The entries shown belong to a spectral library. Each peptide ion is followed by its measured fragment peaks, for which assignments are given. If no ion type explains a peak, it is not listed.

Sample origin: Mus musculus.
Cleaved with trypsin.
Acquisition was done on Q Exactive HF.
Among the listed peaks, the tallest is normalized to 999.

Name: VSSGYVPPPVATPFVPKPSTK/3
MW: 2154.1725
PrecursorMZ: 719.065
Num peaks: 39
120.081 145 imm. F
129.102 457 y1-18
130.086 121 y1-17
136.075 507 imm. Y
147.112 227 y1
159.112 133 a2
167.117 88 int(PP-28)
169.096 79 b2-18
169.133 186 int(VP-28)
187.107 181 b2
195.112 152 int(PP)
197.128 184 int(VP)
226.154 170 int(PK)
245.128 94 int(PF)
268.163 85 int(PVA)
294.180 90 int(VPP)
308.123 253 int(SGY)
313.149 79 b4-18
320.159 89 int(GYV)
365.217 87 int(PPVA)
391.235 143 int(VPPP)
395.156 209 int(SSGY)
407.188 83 int(SGYV)
432.244 501 y4
462.269 155 int(PPPVA)
476.212 173 b5-18
494.221 339 b5
563.317 137 int(PPPVAT)
593.290 86 b6
657.390 491 y6
684.895 120 y13^2
724.405 90 y14-18^2
733.422 785 y14^2
781.948 999 y15^2
1000.580 384 y9
1101.611 93 y10
1172.657 97 y11
1368.775 202 y13
1465.813 99 y14
Certainty: 0.99

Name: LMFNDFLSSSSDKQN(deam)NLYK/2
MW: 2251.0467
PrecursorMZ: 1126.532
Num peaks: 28
120.080 384 imm. F
129.102 275 y1-18
130.086 232 y1-17
147.112 340 y1
217.136 607 a2
230.076 206 int(ND)
245.131 630 b2
310.177 627 y2
343.158 169 int(N(deam)NL)
372.184 156 int(DKQ)
376.187 200 int(DFL)
377.146 999 int(FND)
423.259 165 y3
490.226 152 int(NDFL)
508.185 336 int(MFND)
537.300 597 y4
604.236 175 b5-17
621.262 381 b5
652.324 806 y5
763.357 183 y6-17
908.478 304 y7
1004.482 182 y17^2
1023.496 191 y8
1110.547 290 y9
1197.557 366 y10
1284.588 394 y11
1371.639 909 y12
1484.701 529 y13
Certainty: 0.95

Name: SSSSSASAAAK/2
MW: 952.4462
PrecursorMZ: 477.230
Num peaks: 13
129.103 724 y1-18
130.086 145 y1-17
147.077 999 a2
147.113 356 y1
157.061 383 b2-18
175.071 628 b2
244.092 372 b3-18
289.187 175 y3
447.255 367 y5
518.291 355 y6
605.321 419 y7
692.353 462 y8
779.382 708 y9
Certainty: 0.99